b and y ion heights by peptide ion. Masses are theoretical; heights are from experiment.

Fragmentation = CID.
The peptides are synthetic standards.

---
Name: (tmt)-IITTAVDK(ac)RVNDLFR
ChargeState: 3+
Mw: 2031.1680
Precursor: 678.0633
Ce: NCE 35
peakList:
  - mz: 322.19
    intensity: 1.0
    label: "y2"
  - mz: 343.25
    intensity: 7.0
    label: "b1"
  - mz: 435.27
    intensity: 43.0
    label: "y3"
  - mz: 456.34
    intensity: 4.0
    label: "b2"
  - mz: 460.26
    intensity: 4.0
    label: "y7 2+"
  - mz: 545.31
    intensity: 100.0
    label: "y8 2+"
  - mz: 550.30
    intensity: 2.0
    label: "y4"
  - mz: 557.39
    intensity: 4.0
    label: "b3"
  - mz: 602.83
    intensity: 1.0
    label: "y9 2+"
  - mz: 635.39
    intensity: 4.0
    label: "b9 2+"
  - mz: 658.43
    intensity: 6.0
    label: "b4"
  - mz: 664.34
    intensity: 5.0
    label: "y5"
  - mz: 729.47
    intensity: 6.0
    label: "b5"
  - mz: 738.40
    intensity: 1.0
    label: "y12 2+"
  - mz: 741.95
    intensity: 2.0
    label: "b11 2+"
  - mz: 763.41
    intensity: 6.0
    label: "y6"
  - mz: 788.93
    intensity: 5.0
    label: "y13 2+"
  - mz: 799.46
    intensity: 93.0
    label: "b12 2+"
  - mz: 828.54
    intensity: 6.0
    label: "b6"
  - mz: 845.47
    intensity: 6.0
    label: "y14 2+"
  - mz: 856.00
    intensity: 11.0
    label: "b13 2+"
  - mz: 929.54
    intensity: 15.0
    label: "b14 2+"
  - mz: 943.57
    intensity: 57.0
    label: "b7"

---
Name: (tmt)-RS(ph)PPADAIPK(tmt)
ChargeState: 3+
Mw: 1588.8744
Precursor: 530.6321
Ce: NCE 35
peakList:
  - mz: 237.17
    intensity: 6.0
    label: "y2 2+"
  - mz: 277.14
    intensity: 2.0
    label: "b2 2+"
  - mz: 376.28
    intensity: 11.0
    label: "y1"
  - mz: 386.27
    intensity: 1.0
    label: "b1"
  - mz: 409.71
    intensity: 5.0
    label: "b5 2+"
  - mz: 467.22
    intensity: 47.0
    label: "b6 2+"
  - mz: 470.79
    intensity: 1.0
    label: "y7 2+"
  - mz: 473.33
    intensity: 100.0
    label: "y2"
  - mz: 502.74
    intensity: 24.0
    label: "b7 2+"
  - mz: 519.31
    intensity: 84.0
    label: "y8 2+"
  - mz: 553.27
    intensity: 5.0
    label: "b2"
  - mz: 559.28
    intensity: 53.0
    label: "b8 2+"
  - mz: 586.41
    intensity: 5.0
    label: "y3"
  - mz: 657.45
    intensity: 17.0
    label: "y4"
  - mz: 772.48
    intensity: 3.0
    label: "y5"
  - mz: 843.51
    intensity: 1.0
    label: "y6"
  - mz: 1004.48
    intensity: 1.0
    label: "b7"
  - mz: 1117.56
    intensity: 2.0
    label: "b8"

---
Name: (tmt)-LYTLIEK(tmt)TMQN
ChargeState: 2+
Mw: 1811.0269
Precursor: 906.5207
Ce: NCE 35
peakList:
  - mz: 343.25
    intensity: 25.0
    label: "b1"
  - mz: 490.26
    intensity: 4.2
    label: "y6 2+"
  - mz: 506.32
    intensity: 16.7
    label: "b2"
  - mz: 603.34
    intensity: 4.2
    label: "y8 2+"
  - mz: 607.37
    intensity: 37.5
    label: "b3"
  - mz: 653.87
    intensity: 16.7
    label: "y9 2+"
  - mz: 660.42
    intensity: 33.3
    label: "b7 2+"
  - mz: 710.94
    intensity: 37.5
    label: "b8 2+"
  - mz: 720.45
    intensity: 29.2
    label: "b4"
  - mz: 735.40
    intensity: 12.5
    label: "y10 2+"
  - mz: 776.46
    intensity: 54.2
    label: "b9 2+"
  - mz: 833.53
    intensity: 33.3
    label: "b5"
  - mz: 840.49
    intensity: 100.0
    label: "b10 2+"
  - mz: 850.47
    intensity: 66.7
    label: "y5"
  - mz: 962.58
    intensity: 33.3
    label: "b6"
  - mz: 979.51
    intensity: 20.8
    label: "y6"
  - mz: 1092.59
    intensity: 16.7
    label: "y7"
  - mz: 1205.68
    intensity: 8.3
    label: "y8"
  - mz: 1306.72
    intensity: 12.5
    label: "y9"
  - mz: 1319.83
    intensity: 4.2
    label: "b7"
  - mz: 1469.79
    intensity: 12.5
    label: "y10"

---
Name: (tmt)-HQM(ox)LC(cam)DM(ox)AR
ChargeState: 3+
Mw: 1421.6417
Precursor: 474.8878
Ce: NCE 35
peakList:
  - mz: 246.16
    intensity: 4.0
    label: "y2"
  - mz: 248.15
    intensity: 44.0
    label: "b2 2+"
  - mz: 321.67
    intensity: 100.0
    label: "b3 2+"
  - mz: 334.63
    intensity: 8.0
    label: "y5 2+"
  - mz: 367.23
    intensity: 64.0
    label: "b1"
  - mz: 378.21
    intensity: 36.0
    label: "b4 2+"
  - mz: 391.17
    intensity: 8.0
    label: "y6 2+"
  - mz: 393.19
    intensity: 16.0
    label: "y3"
  - mz: 458.22
    intensity: 12.0
    label: "b5 2+"
  - mz: 464.69
    intensity: 4.0
    label: "y7 2+"
  - mz: 495.29
    intensity: 16.0
    label: "b2"
  - mz: 508.22
    intensity: 32.0
    label: "y4"
  - mz: 515.74
    intensity: 20.0
    label: "b6 2+"
  - mz: 528.72
    intensity: 20.0
    label: "y8 2+"
  - mz: 589.25
    intensity: 4.0
    label: "b7 2+"
  - mz: 624.77
    intensity: 4.0
    label: "b8 2+"
  - mz: 642.32
    intensity: 8.0
    label: "b3"
  - mz: 668.25
    intensity: 64.0
    label: "y5"
  - mz: 755.41
    intensity: 4.0
    label: "b4"
  - mz: 781.33
    intensity: 32.0
    label: "y6"

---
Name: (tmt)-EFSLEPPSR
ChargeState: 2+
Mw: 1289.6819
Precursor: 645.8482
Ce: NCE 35
peakList:
  - mz: 359.21
    intensity: 9.0
    label: "b1"
  - mz: 456.26
    intensity: 95.0
    label: "y4"
  - mz: 506.28
    intensity: 4.0
    label: "b2"
  - mz: 585.30
    intensity: 2.0
    label: "y5"
  - mz: 593.31
    intensity: 8.0
    label: "b3"
  - mz: 698.38
    intensity: 2.0
    label: "y6"
  - mz: 706.40
    intensity: 14.0
    label: "b4"
  - mz: 785.42
    intensity: 5.0
    label: "y7"
  - mz: 835.44
    intensity: 100.0
    label: "b5"
  - mz: 932.49
    intensity: 10.0
    label: "b6"
  - mz: 1116.58
    intensity: 3.0
    label: "b8"

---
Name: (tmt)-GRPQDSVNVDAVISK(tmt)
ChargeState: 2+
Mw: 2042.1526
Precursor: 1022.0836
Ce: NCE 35
peakList:
  - mz: 376.28
    intensity: 16.0
    label: "y1"
  - mz: 443.29
    intensity: 7.0
    label: "b2"
  - mz: 463.31
    intensity: 33.0
    label: "y2"
  - mz: 542.29
    intensity: 2.0
    label: "b8 2+"
  - mz: 576.39
    intensity: 25.0
    label: "y3"
  - mz: 630.87
    intensity: 2.0
    label: "y10 2+"
  - mz: 649.34
    intensity: 11.0
    label: "b10 2+"
  - mz: 668.40
    intensity: 5.0
    label: "b4"
  - mz: 675.46
    intensity: 8.0
    label: "y4"
  - mz: 684.86
    intensity: 17.0
    label: "b11 2+"
  - mz: 688.39
    intensity: 2.0
    label: "y11 2+"
  - mz: 734.39
    intensity: 13.0
    label: "b12 2+"
  - mz: 746.50
    intensity: 94.0
    label: "y5"
  - mz: 752.41
    intensity: 2.0
    label: "y12 2+"
  - mz: 783.43
    intensity: 100.0
    label: "b5"
  - mz: 790.93
    intensity: 4.0
    label: "b13 2+"
  - mz: 834.45
    intensity: 2.0
    label: "b14 2+"
  - mz: 861.52
    intensity: 13.0
    label: "y6"
  - mz: 870.46
    intensity: 4.0
    label: "b6"
  - mz: 878.99
    intensity: 4.0
    label: "y14 2+"
  - mz: 960.59
    intensity: 9.0
    label: "y7"
  - mz: 969.53
    intensity: 57.0
    label: "b7"
  - mz: 1074.64
    intensity: 5.0
    label: "y8"
  - mz: 1083.57
    intensity: 4.0
    label: "b8"
  - mz: 1173.70
    intensity: 3.0
    label: "y9"
  - mz: 1182.64
    intensity: 5.0
    label: "b9"
  - mz: 1260.74
    intensity: 83.0
    label: "y10"
  - mz: 1297.67
    intensity: 83.0
    label: "b10"
  - mz: 1368.71
    intensity: 4.0
    label: "b11"
  - mz: 1375.76
    intensity: 6.0
    label: "y11"
  - mz: 1467.78
    intensity: 9.0
    label: "b12"
  - mz: 1580.86
    intensity: 10.0
    label: "b13"
  - mz: 1600.87
    intensity: 6.0
    label: "y13"
  - mz: 1667.89
    intensity: 6.0
    label: "b14"

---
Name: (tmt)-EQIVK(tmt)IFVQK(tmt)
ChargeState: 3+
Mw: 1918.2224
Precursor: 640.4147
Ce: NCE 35
peakList:
  - mz: 302.21
    intensity: 2.0
    label: "y3 2+"
  - mz: 359.21
    intensity: 22.0
    label: "b1"
  - mz: 375.74
    intensity: 7.0
    label: "y4 2+"
  - mz: 376.28
    intensity: 45.0
    label: "y1"
  - mz: 432.28
    intensity: 2.0
    label: "y5 2+"
  - mz: 487.27
    intensity: 20.0
    label: "b2"
  - mz: 504.33
    intensity: 48.0
    label: "y2"
  - mz: 528.84
    intensity: 99.0
    label: "b5 2+"
  - mz: 585.39
    intensity: 100.0
    label: "b6 2+"
  - mz: 600.36
    intensity: 23.0
    label: "b3"
  - mz: 603.40
    intensity: 63.0
    label: "y3"
  - mz: 610.91
    intensity: 58.0
    label: "y6 2+"
  - mz: 658.92
    intensity: 97.0
    label: "b7 2+"
  - mz: 660.44
    intensity: 32.0
    label: "y7 2+"
  - mz: 699.42
    intensity: 19.0
    label: "b4"
  - mz: 708.45
    intensity: 54.0
    label: "b8 2+"
  - mz: 716.99
    intensity: 23.0
    label: "y8 2+"
  - mz: 750.47
    intensity: 54.0
    label: "y4"
  - mz: 772.48
    intensity: 35.0
    label: "b9 2+"
  - mz: 781.02
    intensity: 61.0
    label: "y9 2+"
  - mz: 863.56
    intensity: 31.0
    label: "y5"
  - mz: 1056.68
    intensity: 4.0
    label: "b5"
  - mz: 1169.77
    intensity: 3.0
    label: "b6"
  - mz: 1220.81
    intensity: 2.0
    label: "y6"
  - mz: 1316.83
    intensity: 2.0
    label: "b7"
  - mz: 1415.90
    intensity: 3.0
    label: "b8"

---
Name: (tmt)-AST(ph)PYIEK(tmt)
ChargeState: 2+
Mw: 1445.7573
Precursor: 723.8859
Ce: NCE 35
peakList:
  - mz: 301.21
    intensity: 3.0
    label: "b1"
  - mz: 376.28
    intensity: 5.0
    label: "y1"
  - mz: 388.24
    intensity: 2.0
    label: "b2"
  - mz: 439.76
    intensity: 1.0
    label: "y5 2+"
  - mz: 505.32
    intensity: 5.0
    label: "y2"
  - mz: 569.25
    intensity: 6.0
    label: "b3"
  - mz: 618.40
    intensity: 3.0
    label: "y3"
  - mz: 666.31
    intensity: 92.0
    label: "b4"
  - mz: 829.37
    intensity: 1.0
    label: "b5"
  - mz: 878.52
    intensity: 100.0
    label: "y5"
  - mz: 942.45
    intensity: 2.0
    label: "b6"
  - mz: 1071.50
    intensity: 3.0
    label: "b7"

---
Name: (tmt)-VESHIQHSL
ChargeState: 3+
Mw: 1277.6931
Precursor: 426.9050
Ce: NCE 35
peakList:
  - mz: 132.10
    intensity: 6.1
    label: "y1"
  - mz: 219.13
    intensity: 23.2
    label: "y2"
  - mz: 242.63
    intensity: 1.2
    label: "y4 2+"
  - mz: 299.17
    intensity: 2.4
    label: "y5 2+"
  - mz: 329.24
    intensity: 4.9
    label: "b1"
  - mz: 341.69
    intensity: 47.6
    label: "b4 2+"
  - mz: 356.19
    intensity: 7.3
    label: "y3"
  - mz: 367.70
    intensity: 20.7
    label: "y6 2+"
  - mz: 398.23
    intensity: 26.8
    label: "b5 2+"
  - mz: 411.22
    intensity: 76.8
    label: "y7 2+"
  - mz: 458.28
    intensity: 100.0
    label: "b2"
  - mz: 462.26
    intensity: 24.4
    label: "b6 2+"
  - mz: 475.74
    intensity: 2.4
    label: "y8 2+"
  - mz: 484.25
    intensity: 8.5
    label: "y4"
  - mz: 530.79
    intensity: 89.0
    label: "b7 2+"
  - mz: 545.31
    intensity: 13.4
    label: "b3"
  - mz: 574.31
    intensity: 45.1
    label: "b8 2+"
  - mz: 597.34
    intensity: 19.5
    label: "y5"
  - mz: 682.37
    intensity: 13.4
    label: "b4"
  - mz: 795.46
    intensity: 4.9
    label: "b5"
  - mz: 923.51
    intensity: 7.3
    label: "b6"